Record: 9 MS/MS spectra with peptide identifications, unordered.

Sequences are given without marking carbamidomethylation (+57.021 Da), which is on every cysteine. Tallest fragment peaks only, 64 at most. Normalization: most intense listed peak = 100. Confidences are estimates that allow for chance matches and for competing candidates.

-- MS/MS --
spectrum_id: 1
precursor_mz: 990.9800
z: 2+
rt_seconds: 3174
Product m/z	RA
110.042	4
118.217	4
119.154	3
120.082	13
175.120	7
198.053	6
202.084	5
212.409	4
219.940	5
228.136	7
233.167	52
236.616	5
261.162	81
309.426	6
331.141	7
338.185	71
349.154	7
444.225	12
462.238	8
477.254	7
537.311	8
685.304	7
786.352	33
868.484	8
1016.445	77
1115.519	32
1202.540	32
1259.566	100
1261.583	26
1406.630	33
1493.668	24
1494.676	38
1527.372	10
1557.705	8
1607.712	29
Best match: IFINSFGSVTETTMDYR, probability 99%
Molecular formula: C88H133N21O29S
Precursor mass error: +7.9 ppm
Stretches of unproven order: I1-F2, T10-E11, T13-D15
Assigned peaks:
175.12: y1
338.19: y2
685.30: y5
786.35: y6
1016.45: y8
1115.52: y9
1202.54: y10
1259.57: y11
1406.63: y12
1493.67: y13
1607.71: y14
261.16: b2
233.17: a2
202.08: int. NS
228.14: int. IN
331.14: int. NSF-H2O
349.15: int. NSF
462.24: int. FINS
120.08: imm(F)
1494.68: y13 13C

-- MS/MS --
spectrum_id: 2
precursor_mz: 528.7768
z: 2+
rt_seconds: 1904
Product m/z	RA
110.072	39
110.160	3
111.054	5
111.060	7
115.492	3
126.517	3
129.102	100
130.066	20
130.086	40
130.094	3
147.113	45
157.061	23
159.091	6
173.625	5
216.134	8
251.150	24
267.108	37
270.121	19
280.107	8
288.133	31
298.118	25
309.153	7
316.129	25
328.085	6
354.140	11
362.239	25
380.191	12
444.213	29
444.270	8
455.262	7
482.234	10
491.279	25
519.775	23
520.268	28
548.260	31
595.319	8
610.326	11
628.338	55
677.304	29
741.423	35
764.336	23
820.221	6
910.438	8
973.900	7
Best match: EWLHESKK, probability 99%
Molecular formula: C48H73N13O14
Precursor mass error: -0.9 ppm
Stretches of unproven order: E1-W2, S6-K7
Assigned peaks:
147.11: y1
362.24: y3
491.28: y4
628.34: y5
741.42: y6
316.13: b2
910.44: b7
129.10: y1-H2O
130.09: y1-NH3
610.33: y5-H2O
298.12: b2-H2O
548.26: b4-H2O
677.30: b5-H2O
764.34: b6-H2O
288.13: a2
519.78: p-H2O^2
216.13: int. SK
251.15: int. LH
267.11: int. HE
354.14: int. HES
380.19: int. LHE
482.23: int. HESK
110.07: imm(H)
159.09: imm(W)

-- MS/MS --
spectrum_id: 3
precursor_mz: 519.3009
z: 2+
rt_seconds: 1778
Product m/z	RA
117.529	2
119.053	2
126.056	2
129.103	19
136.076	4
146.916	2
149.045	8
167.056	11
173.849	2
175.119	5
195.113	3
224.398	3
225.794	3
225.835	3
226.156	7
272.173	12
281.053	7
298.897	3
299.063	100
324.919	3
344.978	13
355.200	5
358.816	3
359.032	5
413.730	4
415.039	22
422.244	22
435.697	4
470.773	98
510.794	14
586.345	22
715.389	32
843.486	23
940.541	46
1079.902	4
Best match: PPKEWKPR, probability 99%
Molecular formula: C49H76N14O11
Precursor mass error: +5.2 ppm
Stretches of unproven order: W5-K6
Assigned peaks:
175.12: y1
272.17: y2
586.35: y4
715.39: y5
843.49: y6
422.24: y6^2
940.54: y7
470.77: y7^2
195.11: b2
413.73: y6-NH3^2
226.16: int. PK
355.20: int. PKE

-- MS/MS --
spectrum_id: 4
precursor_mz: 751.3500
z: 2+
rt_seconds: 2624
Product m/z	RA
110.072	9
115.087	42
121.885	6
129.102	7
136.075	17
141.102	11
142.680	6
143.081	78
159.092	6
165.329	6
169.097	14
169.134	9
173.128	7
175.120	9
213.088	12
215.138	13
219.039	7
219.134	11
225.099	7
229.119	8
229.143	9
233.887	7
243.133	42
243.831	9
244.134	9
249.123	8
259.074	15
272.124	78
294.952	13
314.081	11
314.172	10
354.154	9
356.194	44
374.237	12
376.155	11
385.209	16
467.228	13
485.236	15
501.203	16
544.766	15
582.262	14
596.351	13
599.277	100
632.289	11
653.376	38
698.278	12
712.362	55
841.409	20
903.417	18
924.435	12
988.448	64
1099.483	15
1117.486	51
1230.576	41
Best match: AAELEM[Oxidation]ELNEHSL, probability 90%
Molecular formula: C62H100N16O25S
Precursor mass error: +5.9 ppm
Stretches of unproven order: S12-L13
Assigned peaks:
219.13: y2
356.19: y3
485.24: y4
599.28: y5
712.36: y6
841.41: y7
988.45: y8
1117.49: y9
1230.58: y10
143.08: b2
272.12: b3
385.21: b4
903.42: b8
467.23: y4-H2O
1099.48: y9-H2O
115.09: a2
244.13: a3
215.14: int. EL-CO
225.10: int. HS
243.13: int. EL
314.17: int. AEL
110.07: imm(H)

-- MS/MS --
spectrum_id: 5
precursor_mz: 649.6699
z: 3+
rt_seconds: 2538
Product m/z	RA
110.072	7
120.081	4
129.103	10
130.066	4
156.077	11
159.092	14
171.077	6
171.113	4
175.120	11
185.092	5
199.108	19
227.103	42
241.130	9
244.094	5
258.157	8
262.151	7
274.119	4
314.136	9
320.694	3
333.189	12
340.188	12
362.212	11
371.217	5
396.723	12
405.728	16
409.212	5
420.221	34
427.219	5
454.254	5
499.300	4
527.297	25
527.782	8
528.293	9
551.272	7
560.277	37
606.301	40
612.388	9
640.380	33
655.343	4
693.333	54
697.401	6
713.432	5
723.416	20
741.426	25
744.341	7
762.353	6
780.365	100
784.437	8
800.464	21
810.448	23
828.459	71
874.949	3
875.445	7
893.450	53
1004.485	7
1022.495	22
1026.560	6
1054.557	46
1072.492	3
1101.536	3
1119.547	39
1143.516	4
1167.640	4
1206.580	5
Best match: TRPTALTSPELSSWSASR, probability 99%
Molecular formula: C83H135N25O29
Precursor mass error: +1.1 ppm
Stretches of unproven order: T1-R2, P3-A5
Assigned peaks:
175.12: y1
262.15: y2
333.19: y3
420.22: y4
606.30: y5
693.33: y6
780.37: y7
893.45: y8
1022.50: y9
1119.55: y10
560.28: y10^2
1206.58: y11
258.16: b2
527.30: b5
640.38: b6
320.69: b6^2
741.43: b7
371.22: b7^2
828.46: b8
1054.56: b10
527.78: b10^2
1167.64: b11
762.35: y7-H2O
875.45: y8-H2O
1004.49: y9-H2O
1101.54: y10-H2O
551.27: y10-H2O^2
241.13: b2-NH3
723.42: b7-H2O
362.21: b7-H2O^2
810.45: b8-H2O
405.73: b8-H2O^2
454.25: b9-H2O^2
499.30: a5
612.39: a6
713.43: a7
800.46: a8
1026.56: a10
171.11: int. PT-CO
185.09: int. SP
199.11: int. PT
227.10: int. PE
274.12: int. SW
314.14: int. SPE
340.19: int. PEL
427.22: int. SPEL
159.09: imm(W)

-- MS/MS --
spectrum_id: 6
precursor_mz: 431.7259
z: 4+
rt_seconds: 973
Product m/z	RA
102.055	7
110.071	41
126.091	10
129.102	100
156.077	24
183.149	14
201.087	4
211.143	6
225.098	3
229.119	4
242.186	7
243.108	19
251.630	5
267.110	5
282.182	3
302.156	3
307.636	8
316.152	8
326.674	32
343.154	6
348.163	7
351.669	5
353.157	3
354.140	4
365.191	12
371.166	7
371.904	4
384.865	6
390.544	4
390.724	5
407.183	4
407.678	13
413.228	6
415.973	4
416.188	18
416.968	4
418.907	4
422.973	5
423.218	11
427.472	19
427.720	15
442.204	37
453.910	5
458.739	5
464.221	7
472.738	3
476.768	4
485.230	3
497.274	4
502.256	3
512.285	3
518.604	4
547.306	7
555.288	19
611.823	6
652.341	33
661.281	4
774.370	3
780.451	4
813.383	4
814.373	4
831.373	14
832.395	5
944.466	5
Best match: [Acetyl]-KGHHEAEIKPLAQSH, probability 99%
Molecular formula: C75H118N24O23
Precursor mass error: -3.3 ppm
Stretches of unproven order: G2-H3
Assigned peaks:
156.08: y1
243.11: y2
371.17: y3
442.20: y4
555.29: y5
652.34: y6
326.67: y6^2
780.45: y7
390.72: y7^2
547.31: y10^2
611.82: y11^2
453.91: y12^3
518.60: y14^3
365.19: b3
502.26: b4
251.63: b4^2
316.15: b5^2
351.67: b6^2
831.37: b7
416.19: b7^2
944.47: b8
472.74: b8^2
390.54: b10^3
225.10: y2-H2O
353.16: y3-H2O
354.14: y3-NH3
348.16: b3-NH3
485.23: b4-NH3
307.64: b5-NH3^2
343.15: b6-NH3^2
407.18: b7-H2O^2
407.68: b7-NH3^2
464.22: b8-NH3^2
427.47: p-NH3^4
183.15: int. PL-CO
201.09: int. EA
211.14: int. PL
242.19: int. IK
267.11: int. HE
282.18: int. PLA
497.27: int. PLAQS
102.06: imm(E)
110.07: imm(H)
427.72: p-NH3^4 13C

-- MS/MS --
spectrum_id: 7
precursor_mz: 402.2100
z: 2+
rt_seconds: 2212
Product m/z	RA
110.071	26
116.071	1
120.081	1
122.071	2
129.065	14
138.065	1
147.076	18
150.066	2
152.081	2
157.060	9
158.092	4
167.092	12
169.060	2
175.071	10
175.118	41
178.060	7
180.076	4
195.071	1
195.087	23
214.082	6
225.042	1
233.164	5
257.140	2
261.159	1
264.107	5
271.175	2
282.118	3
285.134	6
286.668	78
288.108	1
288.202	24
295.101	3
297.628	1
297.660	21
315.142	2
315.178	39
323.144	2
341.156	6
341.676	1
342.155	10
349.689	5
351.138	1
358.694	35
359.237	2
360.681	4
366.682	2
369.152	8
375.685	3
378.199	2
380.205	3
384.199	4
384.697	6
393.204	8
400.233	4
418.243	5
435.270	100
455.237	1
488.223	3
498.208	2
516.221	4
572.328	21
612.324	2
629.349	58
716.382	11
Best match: SSGHFLR, probability 99%
Molecular formula: C35H54N12O10
Precursor mass error: -3.9 ppm
Stretches of unproven order: none
Assigned peaks:
175.12: y1
288.20: y2
435.27: y3
572.33: y4
286.67: y4^2
629.35: y5
315.18: y5^2
716.38: y6
358.69: y6^2
175.07: b2
369.15: b4
516.22: b5
158.09: y1-NH3
271.18: y2-NH3
418.24: y3-NH3
612.32: y5-NH3
349.69: y6-H2O^2
157.06: b2-H2O
214.08: b3-H2O
351.14: b4-H2O
498.21: b5-H2O
147.08: a2
341.16: a4
488.22: a5
393.20: p-H2O^2
167.09: int. GH-CO
195.09: int. GH
233.16: int. FL-CO
257.14: int. HF-CO
261.16: int. FL
264.11: int. SGH-H2O
282.12: int. SGH
285.13: int. HF
342.16: int. GHF
455.24: int. GHFL
110.07: imm(H)
120.08: imm(F)

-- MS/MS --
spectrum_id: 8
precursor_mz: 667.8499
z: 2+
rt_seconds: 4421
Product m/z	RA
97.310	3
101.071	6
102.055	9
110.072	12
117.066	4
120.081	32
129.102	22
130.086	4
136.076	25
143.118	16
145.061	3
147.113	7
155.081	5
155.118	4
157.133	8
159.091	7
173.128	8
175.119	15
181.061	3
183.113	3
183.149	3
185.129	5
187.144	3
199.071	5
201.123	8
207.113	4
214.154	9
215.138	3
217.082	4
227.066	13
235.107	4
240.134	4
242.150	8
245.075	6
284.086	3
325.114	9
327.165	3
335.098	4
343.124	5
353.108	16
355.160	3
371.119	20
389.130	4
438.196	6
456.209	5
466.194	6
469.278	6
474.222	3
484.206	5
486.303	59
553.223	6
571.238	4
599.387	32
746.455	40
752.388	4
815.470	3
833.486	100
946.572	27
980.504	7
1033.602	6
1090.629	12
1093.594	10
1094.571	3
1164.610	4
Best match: EN[Deamidated]GSLSFLPTLR, probability 99%
Molecular formula: C59H95N15O20
Precursor mass error: -1.9 ppm
Stretches of unproven order: E1-N2, P9-L11
Assigned peaks:
175.12: y1
486.30: y4
599.39: y5
746.46: y6
833.49: y7
946.57: y8
1033.60: y9
1090.63: y10
245.08: b2
389.13: b4
469.28: y4-NH3
815.47: y7-H2O
227.07: b2-H2O
284.09: b3-H2O
371.12: b4-H2O
484.21: b5-H2O
571.24: b6-H2O
102.06: a1
217.08: a2
117.07: int. GS-CO
145.06: int. GS
173.13: int. SL-CO
183.11: int. SL-H2O
187.14: int. TL-CO
201.12: int. SL
207.11: int. SF-CO
215.14: int. TL
235.11: int. SF
120.08: imm(F)

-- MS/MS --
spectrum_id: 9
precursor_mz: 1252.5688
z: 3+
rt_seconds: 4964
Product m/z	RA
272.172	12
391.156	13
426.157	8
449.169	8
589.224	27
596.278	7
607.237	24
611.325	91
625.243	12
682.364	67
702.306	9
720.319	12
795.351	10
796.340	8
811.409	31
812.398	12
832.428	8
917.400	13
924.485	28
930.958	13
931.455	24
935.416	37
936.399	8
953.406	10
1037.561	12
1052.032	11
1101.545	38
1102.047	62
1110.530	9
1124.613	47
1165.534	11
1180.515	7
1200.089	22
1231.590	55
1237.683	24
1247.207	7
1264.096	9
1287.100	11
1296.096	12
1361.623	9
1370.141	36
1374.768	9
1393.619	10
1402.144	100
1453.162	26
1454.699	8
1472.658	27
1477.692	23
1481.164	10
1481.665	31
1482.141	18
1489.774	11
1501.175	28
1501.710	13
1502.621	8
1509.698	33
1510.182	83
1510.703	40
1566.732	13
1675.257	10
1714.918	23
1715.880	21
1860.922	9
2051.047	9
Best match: SASYSELGGTPDEPM[Oxidation]DLEGAEDNHLSLLEAPGGQPR, probability 90%
Molecular formula: C157H243N43O62S
Precursor mass error: -1.6 ppm
Stretches of unproven order: S1-E6, G9-T10, P11-D12, P14-D16, L17-E18, G19-N23, P31-Q34, P35-R36
Assigned peaks:
272.17: y2
611.33: y6
682.36: y7
811.41: y8
924.49: y9
1037.56: y10
1124.61: y11
1237.68: y12
1374.77: y13
1860.92: y18
930.96: y18^2
1052.03: y20^2
1231.59: y23^2
1296.10: y24^2
1402.14: y26^2
1481.16: y28^2
1509.70: y29^2
625.24: b6
795.35: b8
953.41: b10
1287.10: y24-H2O^2
1370.14: y26-CH4SO^2
1393.62: y26-NH3^2
1472.66: y28-NH3^2
1477.69: y29-CH4SO^2
1501.18: y29-NH3^2
391.16: b4-H2O
607.24: b6-H2O
720.32: b7-H2O
935.42: b10-H2O
931.46: y18^2 13C
1481.67: y28^2 13C

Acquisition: The sample under study is from Homo sapiens. MS2 fragmentation method: HCD.